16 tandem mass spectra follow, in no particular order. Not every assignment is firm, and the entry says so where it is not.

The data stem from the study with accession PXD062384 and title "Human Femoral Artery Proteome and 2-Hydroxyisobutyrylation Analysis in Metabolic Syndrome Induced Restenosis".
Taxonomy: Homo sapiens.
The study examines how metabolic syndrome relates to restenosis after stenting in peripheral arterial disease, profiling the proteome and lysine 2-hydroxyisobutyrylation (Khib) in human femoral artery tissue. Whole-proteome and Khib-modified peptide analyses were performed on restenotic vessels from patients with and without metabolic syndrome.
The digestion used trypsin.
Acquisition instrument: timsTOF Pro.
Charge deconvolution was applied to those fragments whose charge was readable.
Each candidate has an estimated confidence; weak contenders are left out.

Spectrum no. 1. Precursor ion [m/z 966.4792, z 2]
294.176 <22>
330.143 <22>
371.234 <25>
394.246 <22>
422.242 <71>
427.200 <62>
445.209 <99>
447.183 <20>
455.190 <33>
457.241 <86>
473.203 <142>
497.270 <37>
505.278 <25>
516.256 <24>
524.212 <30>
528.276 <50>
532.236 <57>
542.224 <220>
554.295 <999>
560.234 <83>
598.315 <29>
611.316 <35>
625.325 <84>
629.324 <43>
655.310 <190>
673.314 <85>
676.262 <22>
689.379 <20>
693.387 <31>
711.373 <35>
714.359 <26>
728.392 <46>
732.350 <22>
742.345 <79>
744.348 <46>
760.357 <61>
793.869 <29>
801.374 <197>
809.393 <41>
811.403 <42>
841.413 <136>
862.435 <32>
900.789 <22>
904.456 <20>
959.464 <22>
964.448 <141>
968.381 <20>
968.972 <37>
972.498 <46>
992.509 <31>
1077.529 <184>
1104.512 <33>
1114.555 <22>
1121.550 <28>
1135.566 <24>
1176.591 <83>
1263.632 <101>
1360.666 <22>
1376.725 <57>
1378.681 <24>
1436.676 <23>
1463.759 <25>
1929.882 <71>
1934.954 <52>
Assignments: 422.242 (PPVQ internal), 457.241 (y4), 528.276 (b5), 554.295 (y5), 611.316 (b6-H2O), 625.325 (y6), 629.324 (b6), 711.373 (b7-NH3), 728.392 (b7), 811.403 (y7), 992.509 (b9), 1104.512 (b10-NH3), 1121.550 (b10), 1360.666 (b12-H2O), 1378.681 (b12)
Call: NVSINTVTYEWAPPVQN
Match probability: 99%
Mods: none | Species: Homo sapiens

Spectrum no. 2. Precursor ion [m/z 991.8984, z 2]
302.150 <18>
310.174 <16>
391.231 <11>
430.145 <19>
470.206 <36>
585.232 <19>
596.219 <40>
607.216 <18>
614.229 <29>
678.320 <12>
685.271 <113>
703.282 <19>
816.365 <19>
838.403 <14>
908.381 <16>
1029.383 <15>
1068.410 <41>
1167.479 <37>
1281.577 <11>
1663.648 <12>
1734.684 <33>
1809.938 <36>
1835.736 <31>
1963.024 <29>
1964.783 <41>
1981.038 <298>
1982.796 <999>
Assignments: 302.150 (b3-H2O), 310.174 (y2), 470.206 (y3), 607.216 (y4), 1029.383 (y7), 1663.648 (y12), 1734.684 (y13), 1835.736 (y14), 1982.796 (prec)
Call: FTAVEDQYYC(cam)VDC(cam)YK + a sodium ion in place of a proton (+21.982 Da) (site open)
Match probability: 40%

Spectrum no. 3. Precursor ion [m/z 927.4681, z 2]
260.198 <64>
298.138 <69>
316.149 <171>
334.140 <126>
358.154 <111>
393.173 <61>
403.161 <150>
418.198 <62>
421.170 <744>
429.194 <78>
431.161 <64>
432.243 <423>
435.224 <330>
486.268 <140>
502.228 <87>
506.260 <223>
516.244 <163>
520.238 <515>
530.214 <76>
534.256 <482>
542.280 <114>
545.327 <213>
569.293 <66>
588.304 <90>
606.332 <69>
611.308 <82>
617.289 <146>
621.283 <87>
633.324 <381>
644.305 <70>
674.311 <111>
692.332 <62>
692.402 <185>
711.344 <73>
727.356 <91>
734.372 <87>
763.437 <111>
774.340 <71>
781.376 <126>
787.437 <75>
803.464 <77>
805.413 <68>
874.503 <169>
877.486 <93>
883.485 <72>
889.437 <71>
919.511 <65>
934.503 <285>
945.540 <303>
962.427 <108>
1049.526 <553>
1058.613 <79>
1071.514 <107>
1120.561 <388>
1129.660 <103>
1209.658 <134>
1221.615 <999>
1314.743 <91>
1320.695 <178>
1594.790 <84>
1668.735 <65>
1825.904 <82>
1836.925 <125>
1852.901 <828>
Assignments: 260.198 (y2), 298.138 (b3-H2O), 316.149 (b3), 334.140 (DFA internal), 421.170 (SDFA internal), 432.243 (y4), 506.260 (a5), 516.244 (b5-H2O), 534.256 (b5), 545.327 (y5), 611.308 (y12++), 633.324 (b6), 692.402 (y6), 734.372 (b7), 763.437 (y7), 805.413 (b8), 877.486 (y8), 934.503 (y9), 1049.526 (y10), 1120.561 (y11), 1221.615 (y12), 1320.695 (y13)
Call: ISDFAVTADGNAFIGDIK
Match probability: 99%
Mods: none | Species: Homo sapiens

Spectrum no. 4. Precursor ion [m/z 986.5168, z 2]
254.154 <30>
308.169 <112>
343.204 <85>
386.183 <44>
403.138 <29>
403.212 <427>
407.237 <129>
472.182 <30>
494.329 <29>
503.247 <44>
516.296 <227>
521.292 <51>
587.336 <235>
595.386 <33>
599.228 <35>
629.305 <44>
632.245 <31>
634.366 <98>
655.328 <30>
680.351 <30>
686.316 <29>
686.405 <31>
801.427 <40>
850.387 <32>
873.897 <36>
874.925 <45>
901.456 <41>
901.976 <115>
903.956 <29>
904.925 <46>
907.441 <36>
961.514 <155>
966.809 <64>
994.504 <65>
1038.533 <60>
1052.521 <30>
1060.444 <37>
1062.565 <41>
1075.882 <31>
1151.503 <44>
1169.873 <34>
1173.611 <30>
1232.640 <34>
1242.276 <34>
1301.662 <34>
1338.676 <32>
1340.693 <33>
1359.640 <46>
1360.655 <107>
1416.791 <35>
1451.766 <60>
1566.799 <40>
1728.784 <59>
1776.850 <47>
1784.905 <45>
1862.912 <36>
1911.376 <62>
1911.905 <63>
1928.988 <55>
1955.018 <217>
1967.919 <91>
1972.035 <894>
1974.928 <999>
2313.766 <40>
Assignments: 308.169 (b3), 407.237 (b4), 521.292 (b5), 634.366 (b6), 901.456 (y15++), 961.514 (y8), 994.504 (b9-NH3), 1062.565 (y9), 1173.611 (y10-H2O), 1338.676 (y11), 1451.766 (y12), 1784.905 (y15-NH3), 1972.035 (prec)
Call: AVHVNLFETPVEAQYVR
Match probability: 80%

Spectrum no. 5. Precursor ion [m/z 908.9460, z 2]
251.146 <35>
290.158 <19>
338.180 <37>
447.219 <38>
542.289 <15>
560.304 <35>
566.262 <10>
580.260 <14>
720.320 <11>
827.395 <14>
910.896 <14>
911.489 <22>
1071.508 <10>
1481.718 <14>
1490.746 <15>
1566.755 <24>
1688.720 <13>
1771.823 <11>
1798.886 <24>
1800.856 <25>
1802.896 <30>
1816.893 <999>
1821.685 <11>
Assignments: 251.146 (b2), 338.180 (b3), 447.219 (y4), 542.289 (y5-H2O), 560.304 (y5), 827.395 (b15-NH3++), 1071.508 (b10), 1566.755 (y14), 1816.893 (prec)
Call: HLSPTGTTEFWLGNEK
Match probability: 90%
Mods: none | Species: Homo sapiens

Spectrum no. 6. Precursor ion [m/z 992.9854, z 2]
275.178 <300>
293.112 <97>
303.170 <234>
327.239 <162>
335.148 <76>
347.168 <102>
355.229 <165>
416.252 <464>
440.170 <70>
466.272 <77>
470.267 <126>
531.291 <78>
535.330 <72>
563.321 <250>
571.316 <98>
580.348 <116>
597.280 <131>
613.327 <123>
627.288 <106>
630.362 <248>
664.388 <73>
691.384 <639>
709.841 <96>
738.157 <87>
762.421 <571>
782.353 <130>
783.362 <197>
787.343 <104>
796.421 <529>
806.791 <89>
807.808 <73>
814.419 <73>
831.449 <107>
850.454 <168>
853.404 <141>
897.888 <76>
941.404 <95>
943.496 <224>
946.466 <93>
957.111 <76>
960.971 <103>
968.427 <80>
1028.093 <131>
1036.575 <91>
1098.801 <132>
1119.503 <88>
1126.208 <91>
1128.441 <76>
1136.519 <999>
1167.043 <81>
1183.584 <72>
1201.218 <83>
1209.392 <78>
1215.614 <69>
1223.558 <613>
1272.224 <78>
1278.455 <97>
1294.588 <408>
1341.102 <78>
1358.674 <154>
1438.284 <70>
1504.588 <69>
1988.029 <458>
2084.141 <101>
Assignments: 275.178 (a2), 303.170 (b2), 335.148 (y2), 416.252 (b3), 535.330 (a4), 563.321 (b4), 597.280 (y4), 691.384 (b5), 762.421 (b6), 782.353 (y6), 831.449 (b7-H2O), 853.404 (y7), 968.427 (y8), 1119.503 (y10-NH3), 1136.519 (y10), 1223.558 (y11), 1294.588 (y12)
Call: (+26)-LYIFQASPADAGQYVC(cam)R
Match probability: 90%
Mods: an acetaldehyde adduct on the N-terminus and carbamidomethylation on C16 | Species: Homo sapiens

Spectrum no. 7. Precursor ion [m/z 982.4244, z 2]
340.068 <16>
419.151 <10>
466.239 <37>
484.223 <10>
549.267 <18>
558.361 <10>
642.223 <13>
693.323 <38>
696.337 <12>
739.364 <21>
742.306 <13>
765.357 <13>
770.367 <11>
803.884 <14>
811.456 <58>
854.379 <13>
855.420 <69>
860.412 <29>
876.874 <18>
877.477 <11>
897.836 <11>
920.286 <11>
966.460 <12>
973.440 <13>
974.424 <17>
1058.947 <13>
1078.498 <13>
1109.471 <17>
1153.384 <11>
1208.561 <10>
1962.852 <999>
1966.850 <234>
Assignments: 466.239 (b4), 549.267 (y4), 693.323 (y6), 854.379 (b7), 1109.471 (y10), 1962.852 (prec)
Call: HTQVC(cam)IN(deam)GQC(cam)AGSIC(cam)EK selected as M+1
Match probability: 85%
Mods: carbamidomethylation on C5, deamidation on N7, carbamidomethylation on C10 and carbamidomethylation on C15 | Species: Homo sapiens

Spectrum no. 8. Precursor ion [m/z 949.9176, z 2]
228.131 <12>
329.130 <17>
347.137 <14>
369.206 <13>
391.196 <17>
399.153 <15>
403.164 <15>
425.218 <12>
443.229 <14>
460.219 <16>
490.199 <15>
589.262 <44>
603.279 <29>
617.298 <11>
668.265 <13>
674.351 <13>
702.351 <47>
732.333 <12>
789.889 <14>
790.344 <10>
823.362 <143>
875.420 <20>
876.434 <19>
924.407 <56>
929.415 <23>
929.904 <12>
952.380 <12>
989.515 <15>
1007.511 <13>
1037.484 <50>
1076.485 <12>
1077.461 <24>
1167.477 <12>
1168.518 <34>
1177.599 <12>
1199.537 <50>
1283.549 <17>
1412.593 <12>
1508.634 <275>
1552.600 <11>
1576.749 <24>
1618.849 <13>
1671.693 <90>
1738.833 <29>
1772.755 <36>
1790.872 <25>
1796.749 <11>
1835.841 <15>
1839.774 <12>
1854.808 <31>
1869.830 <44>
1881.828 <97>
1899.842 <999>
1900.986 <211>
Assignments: 228.131 (b2), 391.196 (b3), 399.153 (PEN(deam)G internal), 425.218 (y3), 617.298 (b5), 732.333 (b6), 823.362 (y7), 924.407 (y8), 1076.485 (b9), 1508.634 (y13), 1671.693 (y14)
Call: LNYPEN(deam)GWTPGEDSYR
Match probability: 70%

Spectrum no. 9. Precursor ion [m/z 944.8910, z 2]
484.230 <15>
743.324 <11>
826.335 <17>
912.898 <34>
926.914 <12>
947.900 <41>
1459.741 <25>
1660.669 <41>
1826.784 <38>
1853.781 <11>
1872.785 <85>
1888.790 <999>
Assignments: 484.230 (y4), 912.898 (prec-CH4SO++), 1660.669 (y16)
Call: VEGYSGTAGDSM(ox)AYHN(deam)GR
Match probability: 40%

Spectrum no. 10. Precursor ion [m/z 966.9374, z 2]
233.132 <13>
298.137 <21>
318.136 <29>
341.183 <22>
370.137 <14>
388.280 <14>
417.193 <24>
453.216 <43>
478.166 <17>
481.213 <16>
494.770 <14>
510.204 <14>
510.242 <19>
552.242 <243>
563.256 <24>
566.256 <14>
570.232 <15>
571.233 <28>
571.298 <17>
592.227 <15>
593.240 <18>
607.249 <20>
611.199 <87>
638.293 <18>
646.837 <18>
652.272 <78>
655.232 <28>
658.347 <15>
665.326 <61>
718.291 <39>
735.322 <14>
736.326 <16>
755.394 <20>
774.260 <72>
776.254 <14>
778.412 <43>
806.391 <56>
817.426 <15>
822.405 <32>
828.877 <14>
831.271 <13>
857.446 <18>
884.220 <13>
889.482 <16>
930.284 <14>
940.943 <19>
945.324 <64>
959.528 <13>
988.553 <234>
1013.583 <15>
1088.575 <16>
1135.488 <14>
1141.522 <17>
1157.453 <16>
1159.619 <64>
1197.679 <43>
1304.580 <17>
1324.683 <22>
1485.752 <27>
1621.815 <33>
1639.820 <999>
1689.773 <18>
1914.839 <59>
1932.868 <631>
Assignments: 494.770 (y9++), 552.242 (y5), 571.298 (y11-H2O++), 611.199 (b5), 652.272 (PGYYGN internal), 665.326 (y6), 774.260 (b6), 778.412 (y7), 831.271 (b7), 945.324 (b8), 988.553 (y9), 1159.619 (y11), 1485.752 (y13), 1621.815 (y15-H2O), 1639.820 (y15), 1932.868 (prec)
Call: C(cys)APGYYGNPLLIGSTC(cam)K
Match probability: 85%
Mods: cysteinylation on C1 and carbamidomethylation on C16 | Species: Homo sapiens

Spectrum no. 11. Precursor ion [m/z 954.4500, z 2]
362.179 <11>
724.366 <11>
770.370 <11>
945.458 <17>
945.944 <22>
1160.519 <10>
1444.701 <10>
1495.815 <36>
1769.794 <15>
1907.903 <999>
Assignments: 362.179 (b3-H2O), 770.370 (y7), 945.458 (prec-H2O++), 945.944 (prec-NH3++), 1907.903 (prec)
Call: HELTEISNVDVETQSGK, carrying a sodium ion in place of a proton (+21.982 Da) at an undetermined site
Match probability: 40%

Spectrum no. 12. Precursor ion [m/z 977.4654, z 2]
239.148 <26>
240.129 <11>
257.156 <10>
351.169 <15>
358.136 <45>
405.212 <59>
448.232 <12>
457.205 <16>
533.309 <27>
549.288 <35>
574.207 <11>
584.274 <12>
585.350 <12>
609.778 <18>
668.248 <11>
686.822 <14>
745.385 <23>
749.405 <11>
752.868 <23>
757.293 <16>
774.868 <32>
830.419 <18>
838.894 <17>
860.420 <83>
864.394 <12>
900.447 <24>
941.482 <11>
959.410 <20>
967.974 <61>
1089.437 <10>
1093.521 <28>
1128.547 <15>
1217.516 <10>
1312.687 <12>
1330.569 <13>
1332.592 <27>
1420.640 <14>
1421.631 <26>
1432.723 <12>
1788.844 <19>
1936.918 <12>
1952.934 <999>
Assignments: 405.212 (b3), 448.232 (y4), 533.309 (b4), 549.288 (y5), 745.385 (b6), 749.405 (y7), 774.868 (y14++), 838.894 (y15++), 860.420 (b7), 967.974 (prec-H2O++), 1093.521 (y10), 1420.640 (y13), 1421.631 (y13 13C), 1788.844 (b16-H2O), 1952.934 (prec)
Call: YIQKPDN(deam)SPC(cam)SITDSVK selected as M+1
Match probability: 70%

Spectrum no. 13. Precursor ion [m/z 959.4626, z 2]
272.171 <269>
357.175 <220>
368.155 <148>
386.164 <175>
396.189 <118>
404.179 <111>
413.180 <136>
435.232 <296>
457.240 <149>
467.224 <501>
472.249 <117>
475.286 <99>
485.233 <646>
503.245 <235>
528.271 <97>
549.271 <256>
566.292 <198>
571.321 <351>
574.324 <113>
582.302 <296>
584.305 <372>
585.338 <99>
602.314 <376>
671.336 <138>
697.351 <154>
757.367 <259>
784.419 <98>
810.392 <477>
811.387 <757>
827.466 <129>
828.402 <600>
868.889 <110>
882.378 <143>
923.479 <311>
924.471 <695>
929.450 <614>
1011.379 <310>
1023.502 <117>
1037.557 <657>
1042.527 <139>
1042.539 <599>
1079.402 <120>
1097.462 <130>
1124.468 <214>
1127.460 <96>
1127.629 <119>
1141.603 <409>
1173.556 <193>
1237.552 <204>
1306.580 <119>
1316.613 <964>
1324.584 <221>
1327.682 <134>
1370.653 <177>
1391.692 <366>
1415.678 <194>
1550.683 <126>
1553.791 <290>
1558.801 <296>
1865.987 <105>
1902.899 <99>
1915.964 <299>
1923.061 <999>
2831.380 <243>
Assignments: 386.164 (b5-H2O), 404.179 (b5), 485.233 (b6-H2O), 503.245 (b6), 574.324 (a7), 584.305 (b7-H2O), 602.314 (b7), 671.336 (b8-H2O), 828.402 (y16-NH3++), 882.378 (y8-H2O), 1316.613 (y12), 1415.678 (y13)
Call: SSAASVVSEISLSPD(-h2o)TDDR
Match probability: 5%
Next best: SSAASVVSEISLSPDTD(-h2o)DR [5%]; SSAASVVSEISLSPDTDD(-h2o)R [5%]; SSAASVVSEISLSPDT(-h2o)DDR [5%]

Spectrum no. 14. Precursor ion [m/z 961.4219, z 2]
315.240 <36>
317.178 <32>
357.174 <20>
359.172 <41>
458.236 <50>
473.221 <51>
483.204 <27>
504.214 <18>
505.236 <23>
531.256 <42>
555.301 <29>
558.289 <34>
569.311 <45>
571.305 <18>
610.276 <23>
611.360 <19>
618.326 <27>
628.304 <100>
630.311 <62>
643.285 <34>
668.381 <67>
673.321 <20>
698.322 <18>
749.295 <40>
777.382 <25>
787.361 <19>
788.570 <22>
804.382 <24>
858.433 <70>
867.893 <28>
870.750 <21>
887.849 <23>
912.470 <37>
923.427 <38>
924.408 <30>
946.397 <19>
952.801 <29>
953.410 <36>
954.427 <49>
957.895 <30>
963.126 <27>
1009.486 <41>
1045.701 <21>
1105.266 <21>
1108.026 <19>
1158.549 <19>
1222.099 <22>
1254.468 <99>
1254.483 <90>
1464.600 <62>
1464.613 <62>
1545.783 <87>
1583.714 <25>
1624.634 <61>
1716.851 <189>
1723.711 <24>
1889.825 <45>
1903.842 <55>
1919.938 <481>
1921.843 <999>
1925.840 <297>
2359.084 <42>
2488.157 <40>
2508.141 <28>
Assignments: 458.236 (b4), 555.301 (b5), 668.381 (b6), 1254.468 (y11), 1464.600 (y13), 1624.634 (y14), 1723.711 (y15), 1921.843 (prec)
Call: VVVC(cam)PLPC(cam)MN(deam)GGQC(cam)SSR
Match probability: 55%

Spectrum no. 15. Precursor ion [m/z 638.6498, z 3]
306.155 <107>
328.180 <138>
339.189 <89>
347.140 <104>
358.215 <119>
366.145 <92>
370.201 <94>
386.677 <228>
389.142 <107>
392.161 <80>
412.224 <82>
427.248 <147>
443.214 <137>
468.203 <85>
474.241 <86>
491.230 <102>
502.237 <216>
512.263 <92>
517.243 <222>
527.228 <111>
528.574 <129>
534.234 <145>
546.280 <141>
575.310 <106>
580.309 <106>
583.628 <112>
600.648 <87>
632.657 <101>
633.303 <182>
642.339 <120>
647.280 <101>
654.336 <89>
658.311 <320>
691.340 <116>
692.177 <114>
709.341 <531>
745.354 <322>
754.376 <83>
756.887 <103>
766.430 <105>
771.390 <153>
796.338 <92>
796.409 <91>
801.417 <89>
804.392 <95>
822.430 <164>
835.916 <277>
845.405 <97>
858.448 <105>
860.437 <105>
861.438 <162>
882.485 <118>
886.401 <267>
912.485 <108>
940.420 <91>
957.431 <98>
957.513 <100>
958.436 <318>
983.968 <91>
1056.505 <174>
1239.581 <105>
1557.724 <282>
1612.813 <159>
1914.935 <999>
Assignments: 386.677 (y6++), 502.237 (IC(cam)DL internal), 517.243 (b4), 632.657 (prec-H2O+++), 658.311 (y5), 745.354 (b6), 835.916 (y14++), 858.448 (b7), 886.401 (y7), 940.420 (y8-NH3), 957.431 (y8), 957.513 (b8), 1056.505 (y9), 1239.581 (b11-NH3), 1557.724 (y13)
Call: DKIC(cam)DLLVANNHFAHF
Match probability: 99%
Mods: carbamidomethylation on C4 | Species: Homo sapiens

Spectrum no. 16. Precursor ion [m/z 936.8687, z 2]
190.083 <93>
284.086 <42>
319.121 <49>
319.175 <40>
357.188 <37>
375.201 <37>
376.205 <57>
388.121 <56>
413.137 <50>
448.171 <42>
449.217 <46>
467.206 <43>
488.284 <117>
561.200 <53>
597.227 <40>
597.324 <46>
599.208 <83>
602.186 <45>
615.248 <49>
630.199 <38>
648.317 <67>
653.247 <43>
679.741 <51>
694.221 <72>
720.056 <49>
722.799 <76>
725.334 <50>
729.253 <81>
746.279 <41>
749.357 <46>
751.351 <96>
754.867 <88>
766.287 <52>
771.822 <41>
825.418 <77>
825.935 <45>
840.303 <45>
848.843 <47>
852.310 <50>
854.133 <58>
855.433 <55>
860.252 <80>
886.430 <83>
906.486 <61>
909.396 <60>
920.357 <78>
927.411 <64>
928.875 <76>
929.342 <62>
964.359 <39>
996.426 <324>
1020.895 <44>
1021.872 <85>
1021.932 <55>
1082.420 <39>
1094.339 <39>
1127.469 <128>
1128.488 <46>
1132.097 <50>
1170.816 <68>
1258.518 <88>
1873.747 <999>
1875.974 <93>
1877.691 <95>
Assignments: 357.188 (y4-H2O), 375.201 (y4), 413.137 (b4-NH3), 448.171 (GQMM internal), 488.284 (y5), 597.227 (b6-H2O), 615.248 (b6), 648.317 (y6), 729.253 (b7-NH3), 746.279 (b7), 749.357 (y7), 909.396 (y8), 964.359 (b9), 996.426 (y9), 1127.469 (y10), 1258.518 (y11)
Call: QGEN(deam)GQMMSC(cam)TC(cam)LGNGK
Match probability: 95%
Mods: deamidation on N4, carbamidomethylation on C10 and carbamidomethylation on C12 | Species: Homo sapiens